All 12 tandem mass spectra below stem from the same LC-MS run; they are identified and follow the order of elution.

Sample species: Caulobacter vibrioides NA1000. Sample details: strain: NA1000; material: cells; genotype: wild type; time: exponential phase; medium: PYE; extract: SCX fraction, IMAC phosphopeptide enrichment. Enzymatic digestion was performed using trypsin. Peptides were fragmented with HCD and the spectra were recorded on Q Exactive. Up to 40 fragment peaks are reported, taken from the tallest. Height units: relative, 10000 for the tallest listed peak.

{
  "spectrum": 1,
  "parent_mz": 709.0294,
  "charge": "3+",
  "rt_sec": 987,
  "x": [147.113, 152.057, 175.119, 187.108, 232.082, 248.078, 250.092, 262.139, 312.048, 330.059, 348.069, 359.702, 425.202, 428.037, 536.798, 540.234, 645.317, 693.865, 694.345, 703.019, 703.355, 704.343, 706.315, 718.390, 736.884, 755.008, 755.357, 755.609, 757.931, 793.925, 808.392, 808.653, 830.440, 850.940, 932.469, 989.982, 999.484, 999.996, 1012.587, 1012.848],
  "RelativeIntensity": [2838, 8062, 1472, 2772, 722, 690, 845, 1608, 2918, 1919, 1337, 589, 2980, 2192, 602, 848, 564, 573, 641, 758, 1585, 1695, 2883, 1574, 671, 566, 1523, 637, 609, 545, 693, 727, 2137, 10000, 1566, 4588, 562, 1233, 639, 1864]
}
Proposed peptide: VAYRVEPTRQGQSLDYDK
Reliability: highly likely
Matched intensity: 45%
Assignments:
850.940: b15(2+)
989.982: b17(2+)
425.202: y3
147.113: y1
704.343: y12(2+)
262.139: y2
703.355: parent-NH3(3+)
718.390: b6
932.469: b16(2+)
540.234: y4
703.019: parent-H2O(3+)
736.884: b13(2+)
536.798: b9(2+)
359.702: b6(2+)

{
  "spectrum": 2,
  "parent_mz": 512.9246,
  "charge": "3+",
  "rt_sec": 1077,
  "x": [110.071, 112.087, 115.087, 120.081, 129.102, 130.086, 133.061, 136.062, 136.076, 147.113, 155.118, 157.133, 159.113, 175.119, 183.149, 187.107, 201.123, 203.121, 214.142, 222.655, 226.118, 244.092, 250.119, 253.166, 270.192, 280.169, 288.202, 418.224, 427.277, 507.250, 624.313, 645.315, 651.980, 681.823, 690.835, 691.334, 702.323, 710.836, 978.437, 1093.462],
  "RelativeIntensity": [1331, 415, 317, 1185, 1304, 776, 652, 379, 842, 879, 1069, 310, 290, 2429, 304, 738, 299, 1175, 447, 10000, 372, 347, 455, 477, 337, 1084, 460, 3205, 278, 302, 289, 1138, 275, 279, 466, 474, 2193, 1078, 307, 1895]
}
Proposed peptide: VMAREDFEDLRR
Reliability: highly likely
Matched intensity: 68%
Assignments:
222.655: y3(2+)
418.224: y6(2+)
175.119: y1
702.323: b6
1093.462: b9
120.081: Imm-F
203.121: a2
645.315: y10-NH3(2+)
280.169: y4(2+)
710.836: y11-NH3(2+)
214.142: y3-NH3(2+)
112.087: Imm-R-NH3
270.192: internal LR
978.437: b8
507.250: parent-NH3(3+)
681.823: b11(2+)
427.277: y3-NH3

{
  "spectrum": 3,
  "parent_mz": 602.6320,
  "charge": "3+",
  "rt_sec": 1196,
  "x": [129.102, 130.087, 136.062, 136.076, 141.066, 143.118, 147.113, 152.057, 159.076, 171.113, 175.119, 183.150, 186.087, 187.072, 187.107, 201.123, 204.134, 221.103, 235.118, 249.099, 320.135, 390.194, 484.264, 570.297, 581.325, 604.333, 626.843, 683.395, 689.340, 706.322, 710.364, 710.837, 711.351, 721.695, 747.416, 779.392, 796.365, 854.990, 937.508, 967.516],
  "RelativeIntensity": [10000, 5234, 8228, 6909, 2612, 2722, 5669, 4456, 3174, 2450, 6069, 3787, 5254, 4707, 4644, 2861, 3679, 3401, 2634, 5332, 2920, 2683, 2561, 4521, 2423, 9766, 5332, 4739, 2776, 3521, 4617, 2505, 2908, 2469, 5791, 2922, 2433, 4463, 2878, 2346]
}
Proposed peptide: (-17.03)-QHAYNLEHGITPESVK
Reliability: highly likely
Matched intensity: 31%
Assignments:
129.102: y1-H2O
136.076: Imm-Y
147.113: y1
249.099: b2
130.087: y1-NH3
152.057: b3-NH3(2+)
221.103: a2
779.392: y14(2+)
320.135: b3
484.264: y9(2+)
967.516: y9

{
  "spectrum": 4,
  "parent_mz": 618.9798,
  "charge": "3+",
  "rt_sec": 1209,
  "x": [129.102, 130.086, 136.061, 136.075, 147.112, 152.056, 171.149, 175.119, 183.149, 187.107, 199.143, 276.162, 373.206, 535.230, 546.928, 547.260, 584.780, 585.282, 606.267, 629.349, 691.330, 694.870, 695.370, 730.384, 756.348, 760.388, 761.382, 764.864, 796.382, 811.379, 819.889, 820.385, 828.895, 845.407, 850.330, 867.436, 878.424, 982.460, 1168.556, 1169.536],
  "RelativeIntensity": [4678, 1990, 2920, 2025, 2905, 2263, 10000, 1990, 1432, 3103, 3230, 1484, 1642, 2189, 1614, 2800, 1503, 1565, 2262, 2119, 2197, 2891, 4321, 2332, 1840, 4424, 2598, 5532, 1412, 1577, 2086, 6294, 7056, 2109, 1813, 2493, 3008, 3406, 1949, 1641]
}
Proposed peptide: VVQFNVWHDNRSPEK
Reliability: almost certain
Matched intensity: 62%
Assignments:
171.149: a2
828.895: y13(2+)
820.385: y13-NH3(2+)
764.864: y12(2+)
129.102: y1-H2O
982.460: y8
199.143: b2
187.107: y3(2+)
878.424: y14(2+)
147.112: y1
547.260: internal FNVW
730.384: y6
691.330: y11(2+)
845.407: y7
819.889: y13-H2O(2+)
130.086: y1-NH3
1168.556: y9
756.348: y12-NH3(2+)
373.206: y3
585.282: y9(2+) iso1
584.780: y9(2+)

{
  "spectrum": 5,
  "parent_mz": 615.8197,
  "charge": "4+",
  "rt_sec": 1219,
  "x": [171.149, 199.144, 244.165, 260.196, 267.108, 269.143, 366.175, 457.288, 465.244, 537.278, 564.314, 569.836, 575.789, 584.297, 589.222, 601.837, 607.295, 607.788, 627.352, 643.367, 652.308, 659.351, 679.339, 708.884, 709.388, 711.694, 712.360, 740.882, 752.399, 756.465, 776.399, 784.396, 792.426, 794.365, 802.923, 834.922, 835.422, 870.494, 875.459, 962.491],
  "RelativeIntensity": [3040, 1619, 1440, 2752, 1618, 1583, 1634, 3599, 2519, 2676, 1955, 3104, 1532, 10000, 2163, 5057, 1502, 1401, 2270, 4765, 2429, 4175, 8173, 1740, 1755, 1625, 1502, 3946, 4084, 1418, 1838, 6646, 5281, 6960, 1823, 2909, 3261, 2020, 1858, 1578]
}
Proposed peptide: VVEHVDITSYDARPIIDSM(+15.99)RK
Reliability: almost certain
Matched intensity: 65%
Assignments:
679.339: b6
784.396: y13(2+)
792.426: b7
601.837: y10(2+)
659.351: y11(2+)
752.399: y13-CH4SO(2+)
740.882: y12(2+)
835.422: y14(2+) iso1
569.836: y10-CH4SO(2+)
171.149: a2
834.922: y14(2+)
537.278: y4
465.244: b4
652.308: y5
627.352: y11-CH4SO(2+)
564.314: b5
875.459: b8-H2O
802.923: y14-CH4SO(2+)
709.388: y12-CH4SO(2+) iso1
708.884: y12-CH4SO(2+)
366.175: internal VEH
711.694: y18(3+)
199.144: b2
267.108: internal EH
269.143: y4(2+)
962.491: b17(2+)

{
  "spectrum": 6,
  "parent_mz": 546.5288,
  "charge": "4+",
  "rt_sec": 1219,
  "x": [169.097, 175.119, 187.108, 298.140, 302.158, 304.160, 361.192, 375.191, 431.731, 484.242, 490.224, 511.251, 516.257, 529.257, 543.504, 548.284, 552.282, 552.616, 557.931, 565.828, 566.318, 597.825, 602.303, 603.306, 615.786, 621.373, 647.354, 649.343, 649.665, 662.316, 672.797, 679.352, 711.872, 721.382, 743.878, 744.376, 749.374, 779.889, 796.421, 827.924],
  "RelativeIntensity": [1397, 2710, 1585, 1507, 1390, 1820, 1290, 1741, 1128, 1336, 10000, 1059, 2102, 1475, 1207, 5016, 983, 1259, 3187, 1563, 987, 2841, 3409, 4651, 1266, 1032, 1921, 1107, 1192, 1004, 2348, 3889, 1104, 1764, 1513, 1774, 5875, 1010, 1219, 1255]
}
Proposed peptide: LNDSVPAEYVGM(+15.99)DRFVARK
Reliability: highly likely
Matched intensity: 30%
Assignments:
548.284: y9(2+)
679.352: y11(2+)
597.825: y10(2+)
647.354: y11-CH4SO(2+)
744.376: y12(2+) iso1
743.878: y12(2+)
298.140: internal PAE
529.257: b5
552.616: y14(3+) iso1
827.924: y14(2+)
711.872: y12-CH4SO(2+)
511.251: b5-H2O
552.282: y14(3+)

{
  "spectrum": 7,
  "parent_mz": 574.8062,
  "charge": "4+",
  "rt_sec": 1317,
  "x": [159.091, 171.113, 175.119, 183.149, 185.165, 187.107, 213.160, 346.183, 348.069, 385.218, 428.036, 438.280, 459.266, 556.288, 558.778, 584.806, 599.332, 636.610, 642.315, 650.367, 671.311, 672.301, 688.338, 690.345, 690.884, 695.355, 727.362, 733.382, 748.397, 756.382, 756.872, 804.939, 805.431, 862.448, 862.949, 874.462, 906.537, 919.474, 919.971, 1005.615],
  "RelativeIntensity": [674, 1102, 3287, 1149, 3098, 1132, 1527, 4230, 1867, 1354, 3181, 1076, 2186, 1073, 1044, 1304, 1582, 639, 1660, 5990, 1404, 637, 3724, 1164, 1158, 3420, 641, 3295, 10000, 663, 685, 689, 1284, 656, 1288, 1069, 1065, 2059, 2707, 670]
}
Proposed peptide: VLVGLRDGRGEIDDIDNLGNR
Reliability: highly likely
Matched intensity: 58%
Assignments:
748.397: b14(2+)
346.183: y3
688.338: y6
695.355: y19(3+)
175.119: y1
185.165: a2
919.971: b17(2+) iso1
459.266: y4
919.474: b17(2+)
213.160: b2
671.311: y6-NH3
385.218: internal LRD
862.949: b16(2+) iso1
690.884: b13(2+)
171.113: internal GL
556.288: y5-NH3
804.939: b15(2+)
862.448: b16(2+)

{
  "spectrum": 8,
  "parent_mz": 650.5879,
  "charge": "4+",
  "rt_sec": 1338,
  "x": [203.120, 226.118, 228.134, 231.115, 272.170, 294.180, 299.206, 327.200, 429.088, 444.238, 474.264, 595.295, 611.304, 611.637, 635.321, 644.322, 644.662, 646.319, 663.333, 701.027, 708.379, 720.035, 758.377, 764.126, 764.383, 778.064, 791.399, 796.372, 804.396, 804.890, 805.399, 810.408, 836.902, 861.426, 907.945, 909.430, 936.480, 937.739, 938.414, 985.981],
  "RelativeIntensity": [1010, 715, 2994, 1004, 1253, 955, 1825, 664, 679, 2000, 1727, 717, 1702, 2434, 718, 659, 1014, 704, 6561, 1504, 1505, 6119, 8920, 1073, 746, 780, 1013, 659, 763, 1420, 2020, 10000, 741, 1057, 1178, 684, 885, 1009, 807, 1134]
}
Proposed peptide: AVGVDGIGVGGELYRPGDRAADVAER
Reliability: highly likely
Matched intensity: 70%
Assignments:
810.408: y24(3+)
758.377: y22(3+)
663.333: y19(3+)
720.035: y21(3+)
228.134: b3
611.637: y17(3+) iso1
444.238: y8(2+)
299.206: a4
474.264: y4
611.304: y17(3+)
701.027: y20(3+)
907.945: y17-NH3(2+)
985.981: y19-NH3(2+)
644.662: y18(3+) iso1
791.399: y23(3+)
327.200: b4
644.322: y18(3+)

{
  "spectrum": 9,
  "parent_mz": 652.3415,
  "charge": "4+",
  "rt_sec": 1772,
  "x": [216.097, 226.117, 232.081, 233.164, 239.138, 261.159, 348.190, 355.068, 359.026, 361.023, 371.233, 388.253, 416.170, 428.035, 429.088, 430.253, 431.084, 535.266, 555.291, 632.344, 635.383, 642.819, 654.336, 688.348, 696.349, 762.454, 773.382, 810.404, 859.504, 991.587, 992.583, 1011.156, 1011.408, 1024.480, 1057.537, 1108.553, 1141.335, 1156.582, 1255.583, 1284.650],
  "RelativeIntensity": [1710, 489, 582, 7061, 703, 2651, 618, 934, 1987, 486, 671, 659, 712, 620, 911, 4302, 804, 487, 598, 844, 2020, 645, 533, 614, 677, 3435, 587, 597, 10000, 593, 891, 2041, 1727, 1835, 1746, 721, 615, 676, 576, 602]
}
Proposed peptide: FLSQPFHVAEQFTNTPGAFVQLK
Reliability: highly likely
Matched intensity: 61%
Assignments:
859.504: y8
233.164: a2
430.253: y8(2+)
762.454: y7
261.159: b2
1057.537: y19-NH3(2+)
216.097: internal SQ
1156.582: b10
371.233: y3-NH3
388.253: y3
642.819: b11(2+)
348.190: b3
1284.650: b11
555.291: b5-H2O
226.117: internal QP

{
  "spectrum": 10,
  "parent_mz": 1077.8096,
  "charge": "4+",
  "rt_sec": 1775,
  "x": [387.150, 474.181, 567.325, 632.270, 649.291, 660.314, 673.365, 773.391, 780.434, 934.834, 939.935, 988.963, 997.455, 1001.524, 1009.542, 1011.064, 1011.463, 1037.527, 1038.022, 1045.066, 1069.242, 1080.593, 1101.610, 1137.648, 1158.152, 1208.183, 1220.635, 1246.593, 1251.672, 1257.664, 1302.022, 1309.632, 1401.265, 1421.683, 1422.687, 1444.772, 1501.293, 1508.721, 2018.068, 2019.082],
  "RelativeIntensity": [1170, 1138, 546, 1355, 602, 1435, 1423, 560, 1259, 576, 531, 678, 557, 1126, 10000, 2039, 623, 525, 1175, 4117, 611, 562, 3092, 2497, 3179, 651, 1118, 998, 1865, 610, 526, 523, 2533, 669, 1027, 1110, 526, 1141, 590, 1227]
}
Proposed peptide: GVSYNQPYYHVISPSSDVILAPQINSQVNPFLNVTYRK
Reliability: highly likely
Matched intensity: 70%
Assignments:
1009.542: y17(2+)
1045.066: y18(2+)
1158.152: y20(2+)
1101.610: y19(2+)
1137.648: y9
1251.672: y10
660.314: internal PYYHV
673.365: y17(3+)
632.270: b6-NH3
780.434: y6
2019.082: y17 iso1
387.150: internal PSSD
1508.721: b13
1220.635: y32(3+)
1422.687: b12 iso1
988.963: b18-NH3(2+)
1421.683: b12
649.291: b6
2018.068: y17
997.455: b18(2+)
567.325: y4

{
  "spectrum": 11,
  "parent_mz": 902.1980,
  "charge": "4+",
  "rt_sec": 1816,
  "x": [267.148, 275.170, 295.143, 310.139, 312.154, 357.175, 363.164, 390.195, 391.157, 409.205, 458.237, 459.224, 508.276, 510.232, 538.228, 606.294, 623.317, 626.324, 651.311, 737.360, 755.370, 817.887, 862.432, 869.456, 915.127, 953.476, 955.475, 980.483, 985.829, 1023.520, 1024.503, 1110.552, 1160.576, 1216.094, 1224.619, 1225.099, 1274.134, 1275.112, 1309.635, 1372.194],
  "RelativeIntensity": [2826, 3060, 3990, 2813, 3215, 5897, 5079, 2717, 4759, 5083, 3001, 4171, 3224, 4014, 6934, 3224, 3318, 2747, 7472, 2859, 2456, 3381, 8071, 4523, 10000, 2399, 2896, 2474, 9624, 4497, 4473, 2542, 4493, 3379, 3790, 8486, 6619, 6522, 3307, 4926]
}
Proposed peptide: GADFFLPDPVVQTEWRLPGGNPEQSIEHVDAGK
Reliability: highly likely
Matched intensity: 70%
Assignments:
915.127: y25(3+)
985.829: y27(3+)
651.311: b6
538.228: b5
1274.134: y23(2+)
409.205: internal PDPV
363.164: a4
1372.194: y25(2+)
391.157: b4
1023.520: y28(3+)
1160.576: y21(2+)
510.232: a5
295.143: internal FF
1224.619: y22(2+)
817.887: y16(2+)
1216.094: y22-NH3(2+)
623.317: a6
1309.635: y12
508.276: internal PDPVV
312.154: internal DPV
275.170: y3
955.475: y9
737.360: y7-H2O
267.148: internal FF-CO
310.139: internal PDP
626.324: y6
390.195: y4
755.370: y7
953.476: y26(3+)

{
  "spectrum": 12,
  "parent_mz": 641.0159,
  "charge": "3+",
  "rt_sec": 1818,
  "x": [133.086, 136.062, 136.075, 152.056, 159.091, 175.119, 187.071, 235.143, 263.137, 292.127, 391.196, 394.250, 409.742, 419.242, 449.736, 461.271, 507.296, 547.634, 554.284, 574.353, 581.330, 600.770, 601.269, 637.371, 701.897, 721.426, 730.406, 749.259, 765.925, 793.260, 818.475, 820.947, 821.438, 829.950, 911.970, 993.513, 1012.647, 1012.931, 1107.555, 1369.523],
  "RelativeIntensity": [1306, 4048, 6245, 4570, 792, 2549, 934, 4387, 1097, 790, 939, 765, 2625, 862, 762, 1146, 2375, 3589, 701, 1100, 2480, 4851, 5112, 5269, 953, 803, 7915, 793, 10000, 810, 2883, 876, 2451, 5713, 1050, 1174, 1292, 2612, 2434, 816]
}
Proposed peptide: VYQAGELFPELRVPFR
Reliability: almost certain
Matched intensity: 53%
Assignments:
765.925: y13(2+)
730.406: y12(2+)
136.075: Imm-Y
829.950: y14(2+)
637.371: y10(2+)
235.143: a2
175.119: y1
821.438: y14-NH3(2+)
507.296: y8(2+)
263.137: b2
701.897: y11(2+)
391.196: b3
187.071: internal GE
820.947: y14-H2O(2+)
419.242: y3
292.127: internal YQ
394.250: y6(2+)